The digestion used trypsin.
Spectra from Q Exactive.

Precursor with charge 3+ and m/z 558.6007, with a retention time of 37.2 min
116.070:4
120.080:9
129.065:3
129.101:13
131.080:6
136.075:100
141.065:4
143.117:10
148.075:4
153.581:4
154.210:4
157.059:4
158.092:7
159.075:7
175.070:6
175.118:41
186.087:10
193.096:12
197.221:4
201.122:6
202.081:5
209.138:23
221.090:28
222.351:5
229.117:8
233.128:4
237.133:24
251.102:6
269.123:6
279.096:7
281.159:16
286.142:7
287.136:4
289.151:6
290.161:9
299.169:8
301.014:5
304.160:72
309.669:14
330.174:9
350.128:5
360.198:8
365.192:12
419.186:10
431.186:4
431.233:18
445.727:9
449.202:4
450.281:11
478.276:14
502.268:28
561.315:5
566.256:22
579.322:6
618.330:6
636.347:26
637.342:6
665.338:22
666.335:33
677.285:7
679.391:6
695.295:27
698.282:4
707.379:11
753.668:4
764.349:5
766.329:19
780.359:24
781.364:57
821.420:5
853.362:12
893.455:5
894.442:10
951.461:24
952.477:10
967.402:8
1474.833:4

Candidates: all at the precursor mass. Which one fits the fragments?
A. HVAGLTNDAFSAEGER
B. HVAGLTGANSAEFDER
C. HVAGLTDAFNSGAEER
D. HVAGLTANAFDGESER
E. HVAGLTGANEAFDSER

The answer is HVAGLTGANSAEFDER, option B. The number of matched b and y ions is 7 for A, 16 for B, 7 for C, 7 for D and 12 for E.

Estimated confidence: 0.99
Assignments:
- 304.160: y2
- 175.118: y1
- 695.295: y5
- 636.347: b7
- 237.133: b2
- 209.138: a2
- 566.256: y4
- 766.329: y6
- 281.159: b6-H2O 2+
- 478.276: b5
- 309.669: b7-H2O 2+
- 853.362: y7
- 365.192: b4
- 707.379: b8
- 450.281: a5
- 419.186: y3
- 186.087: int(AN)
- 290.161: b6 2+
- 120.080: imm(F)
- 445.727: b10-H2O 2+
- 967.402: y8
- 677.285: y5-H2O
- 159.075: int(TG)
- 158.092: y1-NH3
- 579.322: b6
- 131.080: int(TG-CO)
- 618.330: b7-H2O
- 821.420: b9
- 561.315: b6-H2O
- 202.081: int(NS)
- 141.065: int(TG-H2O)
- 287.136: y2-NH3
- 129.065: int(AG)
Another precursor seems to contribute: YGIDYAAGQR/2 at m/z 557.27, with b2 221.090, y3 360.198, y4 431.233, b4 449.202, y5 502.268, y7 780.359